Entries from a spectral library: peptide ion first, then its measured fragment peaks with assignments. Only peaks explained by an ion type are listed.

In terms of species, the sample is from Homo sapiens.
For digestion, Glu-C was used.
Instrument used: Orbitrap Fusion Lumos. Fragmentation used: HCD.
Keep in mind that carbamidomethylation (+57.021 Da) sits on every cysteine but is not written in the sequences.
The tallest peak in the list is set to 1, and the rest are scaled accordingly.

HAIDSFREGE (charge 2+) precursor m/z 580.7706
86.10	0.064 [imm L/I]
102.06	0.037 [imm E]
110.07	0.728 [imm H]
120.08	0.125 [imm F]
130.05	0.035 [y1-H2O]
148.06	0.156 [y1]
181.11	0.393 [a2]
203.07	0.035 [internal-DS]
209.10	0.981 [b2]
304.18	0.167 [b3-H2O]
322.19	0.104 [b3]
437.21	0.076 [b4]
571.77	0.180 [precursor-H2O++]
637.30	0.039 [y5]
724.33	0.408 [y6]
839.35	0.380 [y7]
952.44	1.000 [y8]
1023.47	0.765 [y9]
Est. probability: 0.99

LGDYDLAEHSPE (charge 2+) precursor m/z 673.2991
110.07	0.090 [imm H]
136.08	0.278 [imm Y]
143.12	0.151 [a2]
148.06	0.062 [y1]
171.11	0.372 [b2]
185.09	0.050 [internal-SP]
225.10	0.203 [internal-HS]
229.12	0.045 [internal-DL]
245.11	0.873 [y2]
251.10	0.314 [internal-DY-CO]
267.11	0.098 [internal-EH]
279.10	0.202 [internal-DY]
286.14	1.000 [b3]
332.15	0.230 [y3]
336.13	0.050 [internal-EHS-H2O]
338.15	0.126 [internal-AEH]
354.14	0.155 [internal-EHS]
392.18	0.066 [internal-YDL]
394.13	0.175 [internal-DYD]
421.21	0.294 [a4]
425.18	0.395 [internal-AEHS]
449.20	0.058 [b4]
451.15	0.174 [internal-GDYD]
451.19	0.157 [y4-H2O]
451.23	0.071 [internal-LAEH]
469.20	0.334 [y4]
536.24	0.064 [a5]
546.22	0.126 [b5-H2O]
564.23	0.279 [b5]
580.24	0.118 [y5-H2O]
598.25	0.184 [y5]
651.27	0.179 [y6-H2O]
669.28	0.468 [y6]
764.36	0.126 [y7-H2O]
782.37	0.363 [y7]
879.38	0.160 [y8-H2O]
897.39	0.479 [y8]
1014.45	0.092 [b9]
1042.45	0.078 [y9-H2O]
1060.46	0.226 [y9]
1083.47	0.077 [b10-H2O]
1101.48	0.199 [b10]
1157.47	0.061 [y10-H2O]
1175.48	0.192 [y10]
1214.50	0.115 [y11-H2O]
1232.51	0.404 [y11]
Est. probability: 0.99

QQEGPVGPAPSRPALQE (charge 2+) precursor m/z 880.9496
155.08	0.031 [internal-GP]
169.10	0.033 [internal-PA]
239.11	0.106 [b2-H2O]
240.10	0.204 [b2-NH3]
242.15	0.039 [internal-LQ]
254.15	0.036 [internal-GPV]
257.12	0.104 [b2]
258.11	0.066 [y2-H2O]
259.09	0.047 [y2-NH3]
276.12	0.044 [y2]
284.12	0.027 [internal-EGP]
368.16	0.095 [b3-H2O]
369.14	0.054 [b3-NH3]
386.17	0.050 [b3]
425.18	0.056 [b4-H2O]
426.16	0.203 [b4-NH3]
443.19	0.039 [b4]
523.22	0.050 [b5-NH3]
557.29	0.066 [y5]
594.29	0.108 [b12-NH3++]
621.30	0.067 [b6-H2O]
622.29	0.074 [b6-NH3]
639.31	0.039 [b6]
659.86	0.049 [y13++]
678.32	0.032 [b7-H2O]
679.31	0.031 [b7-NH3]
688.37	0.039 [y14++]
734.39	0.029 [b15-H2O++]
798.42	0.031 [b16-H2O++]
807.92	0.029 [y16-H2O++]
864.42	0.030 [b9]
871.95	0.544 [precursor-H2O++]
897.48	0.481 [y8]
968.52	0.049 [y9]
1065.57	0.560 [y10]
1105.56	0.043 [y11-NH3]
1122.59	1.000 [y11]
1187.58	0.040 [b12-NH3]
1204.61	0.040 [b12]
1221.66	0.058 [y12]
1318.71	0.198 [y13]
1375.73	0.238 [y14]
1486.77	0.056 [y15-H2O]
1504.77	0.186 [y15]
Est. probability: 0.99